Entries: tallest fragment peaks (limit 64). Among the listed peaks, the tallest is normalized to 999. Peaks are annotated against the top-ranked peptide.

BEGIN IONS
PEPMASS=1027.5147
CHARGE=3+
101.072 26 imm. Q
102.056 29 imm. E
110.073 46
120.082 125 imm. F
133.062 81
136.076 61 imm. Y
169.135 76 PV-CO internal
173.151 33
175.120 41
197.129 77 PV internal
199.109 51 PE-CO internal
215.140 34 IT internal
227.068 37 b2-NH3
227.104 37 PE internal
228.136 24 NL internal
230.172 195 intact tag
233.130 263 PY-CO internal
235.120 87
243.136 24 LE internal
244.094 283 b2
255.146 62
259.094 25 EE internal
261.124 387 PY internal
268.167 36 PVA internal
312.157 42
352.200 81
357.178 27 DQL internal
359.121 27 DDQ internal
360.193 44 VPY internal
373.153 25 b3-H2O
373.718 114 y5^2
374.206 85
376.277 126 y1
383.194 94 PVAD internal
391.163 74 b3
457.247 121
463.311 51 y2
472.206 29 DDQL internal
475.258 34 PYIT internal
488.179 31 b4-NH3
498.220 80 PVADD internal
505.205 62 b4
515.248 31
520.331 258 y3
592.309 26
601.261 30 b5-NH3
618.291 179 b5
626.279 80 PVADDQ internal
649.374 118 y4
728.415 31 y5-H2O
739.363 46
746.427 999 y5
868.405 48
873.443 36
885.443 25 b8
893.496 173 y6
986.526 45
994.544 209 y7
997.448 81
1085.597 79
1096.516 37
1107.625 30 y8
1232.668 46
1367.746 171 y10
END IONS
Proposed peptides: {"DQFNLPVADDQLEEVPYITFPEGSK(tmt)": "65%", "DQFNIPVADDQLEEVPYITFPEGSK(tmt)": "30%"}
Mass alone cannot separate the I and L versions.
Neutral mass: 3079.522 Da

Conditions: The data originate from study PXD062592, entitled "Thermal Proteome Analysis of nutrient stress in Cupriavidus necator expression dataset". Sampled organism(s): Cupriavidus necator H16. Sample conditions: strain: H16; material: cells. Enzymatic digestion was performed using trypsin. What were the spectra measured on? Q Exactive. Fragments with a clear isotope pattern were recalculated as singly charged ions.